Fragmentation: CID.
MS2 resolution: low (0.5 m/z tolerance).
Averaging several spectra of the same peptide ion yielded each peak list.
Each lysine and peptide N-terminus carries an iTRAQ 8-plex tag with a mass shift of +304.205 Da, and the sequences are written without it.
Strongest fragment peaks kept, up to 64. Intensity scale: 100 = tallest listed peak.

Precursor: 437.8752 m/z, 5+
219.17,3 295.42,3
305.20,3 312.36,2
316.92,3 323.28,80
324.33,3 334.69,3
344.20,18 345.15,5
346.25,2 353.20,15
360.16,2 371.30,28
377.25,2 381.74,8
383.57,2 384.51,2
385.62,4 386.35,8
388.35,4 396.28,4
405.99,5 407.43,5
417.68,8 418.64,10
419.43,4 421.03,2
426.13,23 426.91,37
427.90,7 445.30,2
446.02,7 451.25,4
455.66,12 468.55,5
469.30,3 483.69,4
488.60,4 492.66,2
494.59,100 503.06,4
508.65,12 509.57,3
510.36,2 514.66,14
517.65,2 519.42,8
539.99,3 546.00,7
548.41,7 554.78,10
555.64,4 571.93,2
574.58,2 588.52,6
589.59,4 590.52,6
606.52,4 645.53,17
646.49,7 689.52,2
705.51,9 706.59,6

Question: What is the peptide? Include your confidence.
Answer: LTSVFGGAAKPPK
Estimated confidence: 0.99
Not ruled out: none

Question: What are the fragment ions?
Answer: 548.41 y2 | 645.53 y3 | 323.28 y3²⁺ | 494.59 y9³⁺ | 519.42 b2 | 606.52 b3 | 705.51 b4 | 455.66 b6²⁺ | 554.78 b9²⁺ | 646.49 y3+i

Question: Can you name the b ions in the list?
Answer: b2, b3, b4, b6 and b9.

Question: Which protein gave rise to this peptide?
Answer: Phosphoribulokinase, chloroplastic (At1g32060, P25697), residues 70 to 82.